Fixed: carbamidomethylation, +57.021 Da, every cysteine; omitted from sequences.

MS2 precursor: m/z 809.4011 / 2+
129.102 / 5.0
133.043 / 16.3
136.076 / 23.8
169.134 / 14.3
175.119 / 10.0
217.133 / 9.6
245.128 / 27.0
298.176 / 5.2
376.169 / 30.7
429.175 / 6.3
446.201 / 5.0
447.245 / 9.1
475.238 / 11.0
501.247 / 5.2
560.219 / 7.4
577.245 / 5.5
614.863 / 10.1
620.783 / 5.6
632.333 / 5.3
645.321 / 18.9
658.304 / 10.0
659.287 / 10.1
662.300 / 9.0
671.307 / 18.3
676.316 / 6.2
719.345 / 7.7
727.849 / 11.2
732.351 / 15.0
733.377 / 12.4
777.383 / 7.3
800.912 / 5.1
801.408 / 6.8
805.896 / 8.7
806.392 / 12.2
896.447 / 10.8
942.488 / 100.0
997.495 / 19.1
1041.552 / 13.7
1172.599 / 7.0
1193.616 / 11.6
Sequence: NSPFMVPISPAGDASK (confidence 90%)
Mass error: +0.5 ppm
Explained intensity: 48%
Bond coverage: 5 of 15
Taxon: Nematostella vectensis
Observed mass: 1616.788 Da
Order not fixed by the main ion series: N1-F4, P7-I8, P10-K16
Ions assigned: {"129.102": "y1-H2O", "298.176": "internal PIS", "376.169": "internal PFM", "429.175": "b4-NH3", "446.201": "b4", "475.238": "internal PFMV", "560.219": "b5-NH3", "577.245": "b5", "645.321": "y7", "658.304": "b6-H2O", "659.287": "b6-NH3", "676.316": "b6", "732.351": "y8", "942.488": "y10", "1041.552": "y11", "1172.599": "y12"}

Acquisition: The sample was taken from Nematostella vectensis. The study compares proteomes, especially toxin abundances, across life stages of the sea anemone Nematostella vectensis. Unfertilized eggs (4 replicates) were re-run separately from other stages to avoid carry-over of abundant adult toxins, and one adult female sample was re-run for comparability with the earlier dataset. The proteins had been digested by trypsin. Instrument: Q Exactive, HCD.